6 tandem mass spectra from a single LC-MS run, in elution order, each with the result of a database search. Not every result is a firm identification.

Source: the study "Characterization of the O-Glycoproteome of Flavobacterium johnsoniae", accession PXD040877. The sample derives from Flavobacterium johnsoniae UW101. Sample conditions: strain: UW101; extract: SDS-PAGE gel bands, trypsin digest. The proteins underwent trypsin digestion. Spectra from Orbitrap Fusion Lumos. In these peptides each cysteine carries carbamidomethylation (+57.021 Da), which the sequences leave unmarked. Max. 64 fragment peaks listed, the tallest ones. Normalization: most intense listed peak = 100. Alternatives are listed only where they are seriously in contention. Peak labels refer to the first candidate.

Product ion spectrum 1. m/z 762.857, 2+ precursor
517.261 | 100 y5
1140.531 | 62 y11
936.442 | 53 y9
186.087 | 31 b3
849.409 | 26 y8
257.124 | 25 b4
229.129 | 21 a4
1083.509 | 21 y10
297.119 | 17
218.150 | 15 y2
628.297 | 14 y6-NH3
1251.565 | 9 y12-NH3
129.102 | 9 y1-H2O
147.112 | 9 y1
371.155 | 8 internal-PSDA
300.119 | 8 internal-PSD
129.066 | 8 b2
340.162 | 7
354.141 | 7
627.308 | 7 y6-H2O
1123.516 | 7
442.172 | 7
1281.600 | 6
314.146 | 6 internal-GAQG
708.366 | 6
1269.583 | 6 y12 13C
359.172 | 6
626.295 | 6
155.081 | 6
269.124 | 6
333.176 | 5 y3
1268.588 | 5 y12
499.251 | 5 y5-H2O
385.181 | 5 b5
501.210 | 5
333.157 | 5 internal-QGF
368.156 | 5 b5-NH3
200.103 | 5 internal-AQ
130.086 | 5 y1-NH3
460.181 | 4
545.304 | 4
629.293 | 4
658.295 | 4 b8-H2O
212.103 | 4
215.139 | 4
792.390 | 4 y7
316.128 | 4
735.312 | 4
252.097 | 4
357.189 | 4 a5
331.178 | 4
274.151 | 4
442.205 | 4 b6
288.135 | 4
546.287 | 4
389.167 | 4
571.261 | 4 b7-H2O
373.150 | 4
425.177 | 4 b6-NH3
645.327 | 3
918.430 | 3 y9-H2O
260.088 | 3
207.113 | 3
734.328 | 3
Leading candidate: GAGAQGFSGFQPSDAK (0.99)
Modified residues: none; Chemical formula: C66H97N19O23; Cleavages seen: 12 of 15; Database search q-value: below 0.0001; Taxon: Flavobacterium johnsoniae

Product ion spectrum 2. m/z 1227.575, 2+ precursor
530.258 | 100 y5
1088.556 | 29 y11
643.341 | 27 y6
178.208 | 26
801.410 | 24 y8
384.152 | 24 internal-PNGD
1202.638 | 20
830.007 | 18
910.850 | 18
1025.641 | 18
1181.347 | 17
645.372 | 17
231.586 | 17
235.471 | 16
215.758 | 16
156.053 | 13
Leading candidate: YNM[Oxidation]SPGQGTEATISVTGTLPNGDK (0.60) / another sequence or form (0.40)

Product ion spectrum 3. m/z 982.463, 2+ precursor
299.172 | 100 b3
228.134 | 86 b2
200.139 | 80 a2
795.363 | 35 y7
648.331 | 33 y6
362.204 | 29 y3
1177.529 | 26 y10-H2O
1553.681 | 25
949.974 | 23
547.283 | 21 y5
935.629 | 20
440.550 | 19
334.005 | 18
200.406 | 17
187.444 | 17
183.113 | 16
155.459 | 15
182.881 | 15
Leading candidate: NIAINDQWDVM[Oxidation]TANTNK (0.90)
Modified residues: oxidation on M11; Chemical formula: C82H130N24O30S; Cleavages seen: 6 of 16; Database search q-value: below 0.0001; Taxon: Flavobacterium johnsoniae

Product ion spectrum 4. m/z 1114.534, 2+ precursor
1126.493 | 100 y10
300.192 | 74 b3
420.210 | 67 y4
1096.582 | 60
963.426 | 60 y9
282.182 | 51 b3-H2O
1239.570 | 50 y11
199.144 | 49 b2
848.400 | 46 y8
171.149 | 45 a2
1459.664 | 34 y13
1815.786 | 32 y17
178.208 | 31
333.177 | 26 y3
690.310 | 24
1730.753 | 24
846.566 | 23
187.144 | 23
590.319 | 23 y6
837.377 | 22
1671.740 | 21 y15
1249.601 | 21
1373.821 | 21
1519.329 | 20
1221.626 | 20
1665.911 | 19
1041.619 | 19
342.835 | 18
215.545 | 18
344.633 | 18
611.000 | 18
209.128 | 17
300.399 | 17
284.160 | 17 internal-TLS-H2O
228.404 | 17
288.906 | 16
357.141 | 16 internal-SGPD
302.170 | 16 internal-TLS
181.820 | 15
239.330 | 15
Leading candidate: VVTLSGPDGYIYDEEGISGEK (0.99)
Modified residues: none; Chemical formula: C98H150N22O37; Cleavages seen: 12 of 20; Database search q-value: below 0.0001; Taxon: Flavobacterium johnsoniae

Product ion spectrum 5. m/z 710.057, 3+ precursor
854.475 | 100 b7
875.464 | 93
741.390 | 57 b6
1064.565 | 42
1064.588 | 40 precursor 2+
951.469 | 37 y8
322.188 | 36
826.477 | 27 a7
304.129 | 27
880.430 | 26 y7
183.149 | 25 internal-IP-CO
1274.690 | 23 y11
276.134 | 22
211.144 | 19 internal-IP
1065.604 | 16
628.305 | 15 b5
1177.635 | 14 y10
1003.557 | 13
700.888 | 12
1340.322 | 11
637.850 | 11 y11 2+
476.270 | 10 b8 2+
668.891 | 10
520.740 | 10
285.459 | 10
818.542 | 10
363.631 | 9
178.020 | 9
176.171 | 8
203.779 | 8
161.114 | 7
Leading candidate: EINRDIIPIIASNTHFFK (0.90)
Modified residues: none; Chemical formula: C98H154N26O27; Cleavages seen: 6 of 17; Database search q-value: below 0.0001; Taxon: Flavobacterium johnsoniae

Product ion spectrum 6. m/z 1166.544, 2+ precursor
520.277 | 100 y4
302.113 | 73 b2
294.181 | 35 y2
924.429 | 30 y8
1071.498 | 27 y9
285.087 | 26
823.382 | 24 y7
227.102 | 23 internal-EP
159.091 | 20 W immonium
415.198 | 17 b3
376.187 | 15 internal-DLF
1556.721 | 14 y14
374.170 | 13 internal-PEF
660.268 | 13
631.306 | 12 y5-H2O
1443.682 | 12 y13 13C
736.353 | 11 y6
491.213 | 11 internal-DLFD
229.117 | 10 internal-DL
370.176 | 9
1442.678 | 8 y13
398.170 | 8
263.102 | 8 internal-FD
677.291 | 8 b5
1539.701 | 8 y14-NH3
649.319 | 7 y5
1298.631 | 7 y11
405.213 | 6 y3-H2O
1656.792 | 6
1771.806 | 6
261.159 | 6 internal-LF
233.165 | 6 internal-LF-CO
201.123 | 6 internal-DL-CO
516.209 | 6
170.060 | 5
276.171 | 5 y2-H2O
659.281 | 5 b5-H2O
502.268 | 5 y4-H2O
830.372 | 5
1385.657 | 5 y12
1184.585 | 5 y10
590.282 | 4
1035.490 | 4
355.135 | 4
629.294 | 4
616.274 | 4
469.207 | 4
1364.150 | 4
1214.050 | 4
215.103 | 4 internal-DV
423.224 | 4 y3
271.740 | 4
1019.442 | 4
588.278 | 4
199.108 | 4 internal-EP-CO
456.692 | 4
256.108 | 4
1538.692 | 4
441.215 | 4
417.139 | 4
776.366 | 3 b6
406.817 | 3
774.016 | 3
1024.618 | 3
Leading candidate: WDLFDVNGSNIFTSSEPEFK (0.99)
Modified residues: none; Chemical formula: C107H150N24O35; Cleavages seen: 16 of 19; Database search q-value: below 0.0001; Taxon: Flavobacterium johnsoniae